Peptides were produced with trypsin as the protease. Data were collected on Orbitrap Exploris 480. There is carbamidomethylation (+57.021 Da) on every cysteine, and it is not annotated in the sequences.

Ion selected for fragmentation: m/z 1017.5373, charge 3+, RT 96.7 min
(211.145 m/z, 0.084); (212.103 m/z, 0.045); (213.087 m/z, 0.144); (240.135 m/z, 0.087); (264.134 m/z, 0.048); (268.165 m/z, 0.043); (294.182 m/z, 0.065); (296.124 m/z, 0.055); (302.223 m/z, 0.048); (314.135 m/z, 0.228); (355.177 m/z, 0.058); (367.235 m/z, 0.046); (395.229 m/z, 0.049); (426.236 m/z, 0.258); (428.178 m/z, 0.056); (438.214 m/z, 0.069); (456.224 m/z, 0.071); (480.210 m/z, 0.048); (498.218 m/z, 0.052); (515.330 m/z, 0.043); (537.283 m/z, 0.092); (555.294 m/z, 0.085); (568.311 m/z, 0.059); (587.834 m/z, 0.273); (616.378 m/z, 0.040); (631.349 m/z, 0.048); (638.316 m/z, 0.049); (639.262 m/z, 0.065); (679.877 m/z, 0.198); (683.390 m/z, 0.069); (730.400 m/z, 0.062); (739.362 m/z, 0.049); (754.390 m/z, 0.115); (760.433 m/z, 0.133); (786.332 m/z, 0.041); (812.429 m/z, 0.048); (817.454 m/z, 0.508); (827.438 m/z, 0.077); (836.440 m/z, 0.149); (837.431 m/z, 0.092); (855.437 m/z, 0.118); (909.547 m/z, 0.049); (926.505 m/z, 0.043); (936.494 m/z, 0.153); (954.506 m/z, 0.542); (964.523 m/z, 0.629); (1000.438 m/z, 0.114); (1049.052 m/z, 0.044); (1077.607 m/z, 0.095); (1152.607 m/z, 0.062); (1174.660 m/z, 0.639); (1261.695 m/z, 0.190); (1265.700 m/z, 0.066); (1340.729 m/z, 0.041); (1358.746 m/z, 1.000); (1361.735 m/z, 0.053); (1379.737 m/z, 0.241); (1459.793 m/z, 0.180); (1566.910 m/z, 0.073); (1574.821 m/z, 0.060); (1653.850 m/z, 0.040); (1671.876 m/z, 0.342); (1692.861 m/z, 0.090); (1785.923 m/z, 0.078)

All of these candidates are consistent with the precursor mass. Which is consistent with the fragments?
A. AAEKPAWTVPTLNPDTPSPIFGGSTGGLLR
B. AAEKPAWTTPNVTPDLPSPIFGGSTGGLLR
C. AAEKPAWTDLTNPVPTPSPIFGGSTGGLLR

A (AAEKPAWTVPTLNPDTPSPIFGGSTGGLLR).

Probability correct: 99%
Annotation:
m/z 211.15: internal PI
m/z 212.10: internal NP
m/z 213.09: internal PD
m/z 240.14: b5-H2O++
m/z 296.12: internal PDT-H2O
m/z 314.14: internal PDT
m/z 355.18: internal PAW
m/z 395.23: internal PSPI
m/z 426.24: internal AEKP
m/z 428.18: internal NPDT
m/z 456.22: internal PAWT
m/z 498.22: internal PDTPS
m/z 515.33: y5+
m/z 555.29: internal PAWTV
m/z 568.31: b6+
m/z 587.83: y12++
m/z 616.38: y6+
m/z 631.35: y13++
m/z 638.32: internal PTLNPD
m/z 679.88: y14++
m/z 730.40: y15++
m/z 754.39: b7+
m/z 760.43: y8+
m/z 817.45: y9+
m/z 827.44: y17-H2O++
m/z 836.44: y17++
m/z 837.43: b8-H2O+
m/z 855.44: b8+
m/z 926.51: a9+
m/z 936.49: b9-H2O+
m/z 954.51: b9+
m/z 964.52: y10+
m/z 1049.05: y21++
m/z 1077.61: y11+
m/z 1152.61: b11+
m/z 1174.66: y12+
m/z 1261.70: y13+
m/z 1265.70: b12+
m/z 1340.73: y14-H2O+
m/z 1358.75: y14+
m/z 1361.74: b13-H2O+
m/z 1379.74: b13+
m/z 1459.79: y15+
m/z 1574.82: y16+
m/z 1653.85: y17-H2O+
m/z 1671.88: y17+
m/z 1692.86: b16+
m/z 1785.92: y18+